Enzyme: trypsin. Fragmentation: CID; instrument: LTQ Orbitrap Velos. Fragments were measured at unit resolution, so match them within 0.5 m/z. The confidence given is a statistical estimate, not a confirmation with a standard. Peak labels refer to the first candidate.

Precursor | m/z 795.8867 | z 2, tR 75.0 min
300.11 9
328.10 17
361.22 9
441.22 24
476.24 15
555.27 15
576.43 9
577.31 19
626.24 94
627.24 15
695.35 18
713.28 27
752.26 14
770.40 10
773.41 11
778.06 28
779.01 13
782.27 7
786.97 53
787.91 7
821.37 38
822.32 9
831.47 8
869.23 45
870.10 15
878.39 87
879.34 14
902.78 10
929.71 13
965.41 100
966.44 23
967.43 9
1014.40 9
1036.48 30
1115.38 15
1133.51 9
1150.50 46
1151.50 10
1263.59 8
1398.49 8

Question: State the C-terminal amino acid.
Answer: Arginine, R.

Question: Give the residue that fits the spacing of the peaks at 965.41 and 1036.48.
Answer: A difference of 71.07 is observed; it matches alanine (A), residue mass 71.04.

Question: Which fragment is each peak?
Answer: 300.11 a2, 328.10 b2, 361.22 y3, 441.22 b3, 476.24 y4, 555.27 b4, 577.31 y5, 626.24 b5, 627.24 b5 M+1, 695.35 b6-H2O, 713.28 b6, 752.26 b7-H2O, 770.40 b7, 786.97 precursor-H2O^2, 821.37 y7, 822.32 y7 M+1, 878.39 y8, 879.34 y8 M+1, 965.41 y9, 966.44 y9 M+1, 1014.40 b9, 1036.48 y10, 1115.38 b10, 1133.51 y11-NH3, 1150.50 y11, 1151.50 y11 M+1, 1263.59 y12

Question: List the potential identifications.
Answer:
- C[+125.0477]VINASGPFTDSVR | 99%

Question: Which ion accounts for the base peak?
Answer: At m/z 965.41: y9, corresponding to the last 9 residues (SGPFTDSVR), charge 1+.

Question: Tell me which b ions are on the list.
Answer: b2, b3, b4, b5, b6, b7, b9 and b10.